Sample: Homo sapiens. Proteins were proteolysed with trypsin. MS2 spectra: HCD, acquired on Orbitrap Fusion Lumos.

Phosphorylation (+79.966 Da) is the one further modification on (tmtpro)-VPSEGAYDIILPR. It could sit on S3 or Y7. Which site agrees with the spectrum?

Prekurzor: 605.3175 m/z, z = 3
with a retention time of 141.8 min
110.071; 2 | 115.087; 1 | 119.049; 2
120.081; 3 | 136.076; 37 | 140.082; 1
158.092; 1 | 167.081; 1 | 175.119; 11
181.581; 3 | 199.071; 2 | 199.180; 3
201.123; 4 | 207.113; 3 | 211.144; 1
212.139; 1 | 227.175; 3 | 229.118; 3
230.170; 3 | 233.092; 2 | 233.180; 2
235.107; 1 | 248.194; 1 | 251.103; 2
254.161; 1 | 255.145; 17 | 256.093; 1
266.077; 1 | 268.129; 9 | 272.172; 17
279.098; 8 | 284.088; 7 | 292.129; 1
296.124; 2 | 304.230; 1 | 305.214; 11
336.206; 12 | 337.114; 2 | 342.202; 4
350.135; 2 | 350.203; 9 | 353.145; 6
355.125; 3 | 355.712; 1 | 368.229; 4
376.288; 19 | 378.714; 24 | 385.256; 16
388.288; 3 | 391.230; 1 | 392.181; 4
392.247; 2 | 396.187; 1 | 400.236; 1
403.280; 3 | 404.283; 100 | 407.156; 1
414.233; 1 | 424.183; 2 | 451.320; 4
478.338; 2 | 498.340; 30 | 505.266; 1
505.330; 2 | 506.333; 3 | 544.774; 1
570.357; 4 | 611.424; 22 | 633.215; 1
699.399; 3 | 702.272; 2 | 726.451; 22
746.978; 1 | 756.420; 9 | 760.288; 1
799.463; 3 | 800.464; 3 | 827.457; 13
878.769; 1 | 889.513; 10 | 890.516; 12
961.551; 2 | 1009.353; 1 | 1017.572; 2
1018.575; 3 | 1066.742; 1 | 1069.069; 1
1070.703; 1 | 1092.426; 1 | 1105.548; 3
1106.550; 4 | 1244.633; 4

There is a fit between y(7) at 889.513 and y(9) at 1017.572 and S3, and none between y(7) at 889.513 and y(9) at 1017.572 and Y7. With the modification at S3, the peptide reads (tmtpro)-VPS(ph)EGAYDIILPR.

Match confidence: firm
Assigned peaks: {"y(1)": 175.119, "y(2)": 272.172, "y(3)": 385.256, "y(4)": 498.340, "y(5)": 611.424, "y(6)": 726.451, "y(7)": 889.513, "y(9)": 1017.572, "b(1)": 404.283, "y(1)-NH3": 158.092, "y(2)-H2O": 254.161, "y(2)-NH3": 255.145, "y(3)-NH3": 368.229, "b(3)-H3PO4": 570.357, "b(4)-H3PO4": 699.399, "b(5)-H3PO4": 756.420, "b(6)-H3PO4": 827.457, "b(8)-H3PO4": 1105.548, "a(1)": 376.288, "int(II-CO)": 199.180, "int(DI-CO)": 201.123, "int(AY-CO)": 207.113, "int(LP)": 211.144, "int(II)": 227.175, "int(DI)": 229.118, "int(AY)": 235.107, "int(YD-CO)": 251.103, "int(YD)": 279.098, "int(GAY)": 292.129, "int(DII)": 342.202, "int(AYD)": 350.135, "int(YDI)": 392.181, "int(GAYD)": 407.156, "int(YDII)": 505.266, "immonium Y": 136.076, "cleaved tag": 305.214}